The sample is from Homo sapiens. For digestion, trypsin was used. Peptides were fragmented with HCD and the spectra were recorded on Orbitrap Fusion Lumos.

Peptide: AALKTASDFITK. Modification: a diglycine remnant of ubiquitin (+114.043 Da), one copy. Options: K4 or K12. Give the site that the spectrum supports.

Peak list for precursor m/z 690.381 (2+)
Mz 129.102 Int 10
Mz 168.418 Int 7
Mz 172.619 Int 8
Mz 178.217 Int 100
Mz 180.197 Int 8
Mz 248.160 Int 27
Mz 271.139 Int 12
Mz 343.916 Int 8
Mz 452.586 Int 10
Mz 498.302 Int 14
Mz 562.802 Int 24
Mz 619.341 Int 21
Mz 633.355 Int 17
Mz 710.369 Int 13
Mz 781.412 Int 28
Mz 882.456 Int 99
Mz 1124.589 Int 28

y2 at 248.160, y7 at 781.412 and y8 at 882.456 can be explained by K4 but not by K12. The answer is K4, corresponding to AALK[GG]TASDFITK.

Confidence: 99%
Fragment matches:
mz,ion
129.102,y1-H2O
248.160,y2
498.302,b4
562.802,y9^2+
619.341,y10^2+
710.369,y6
781.412,y7
882.456,y8
1124.589,y9